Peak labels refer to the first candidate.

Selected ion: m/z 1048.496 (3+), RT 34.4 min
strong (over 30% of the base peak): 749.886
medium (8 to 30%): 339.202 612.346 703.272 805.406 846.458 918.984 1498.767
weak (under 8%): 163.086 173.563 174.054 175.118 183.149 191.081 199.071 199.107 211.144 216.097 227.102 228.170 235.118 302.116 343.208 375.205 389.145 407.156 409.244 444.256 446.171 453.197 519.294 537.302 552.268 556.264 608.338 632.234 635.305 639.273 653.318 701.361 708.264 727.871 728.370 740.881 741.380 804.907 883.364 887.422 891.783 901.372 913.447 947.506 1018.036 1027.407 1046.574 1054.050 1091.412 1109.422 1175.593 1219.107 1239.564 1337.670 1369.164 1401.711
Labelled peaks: 175.118: y1; 343.208: y3; 444.256: y4; 612.346: y6; 375.205: y7 2+; 846.458: y8; 947.506: y9; 1046.574: y10; 1401.711: y13; 701.361: y13 2+; 1498.767: y14; 749.886: y14 2+; 918.984: y17 2+; 1018.036: y19 2+; 1369.164: y27 2+; 407.156: b3; 708.264: b6; 1109.422: b11; 740.881: y14-H2O 2+; 741.380: y14-NH3 2+; 804.907: y15-H2O 2+; 805.406: y15-NH3 2+; 199.071: b2-H2O; 389.145: b3-H2O; 1091.412: b11-H2O; 183.149: internal-PL-CO; 199.107: internal-PT; 211.144: internal-PL; 227.102: internal-PE; 235.118: internal-PH; 302.116: internal-PGM[Oxidation]; 339.202: internal-PLQ; 409.244: internal-PTPL; 446.171: internal-PGM[Oxidation]GS; 453.197: internal-PPEE; 537.302: internal-PTPLQ; 552.268: internal-PPEEV; 556.264: internal-PEEVT; 653.318: internal-PPEEVT
Hits:
1) ESW[Trp->Kynurenin]PGM[Oxidation]GSGEAPTPLQPPEEVTPHPATPAR (speculative, 30%)
2) ESW[Trp->Kynurenin]P[Oxidation]GMGSGEAPTPLQPPEEVTPHPATPAR (speculative, 10%)
3) none of these (tentative, 60%)
The site of the modification is ambiguous.

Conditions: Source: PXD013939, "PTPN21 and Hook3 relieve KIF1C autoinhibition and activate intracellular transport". Sampled organism(s): Homo sapiens. Crosslinking mass spectrometry of purified recombinant human KIF1C-GFP to probe intramolecular autoinhibitory contacts between motor domain and stalk. KIF1C was crosslinked alone at physiological salt, alone at high salt, or together with the PTPN21 FERM domain, using BS3 or EDC crosslinkers. Recorded for this sample: material: purified recombinant KIF1C-GFP; treatment: none (KIF1C alone); salt: 500 mM NaCl. Proteolytic enzyme: trypsin. Note that the instrument was Orbitrap Fusion.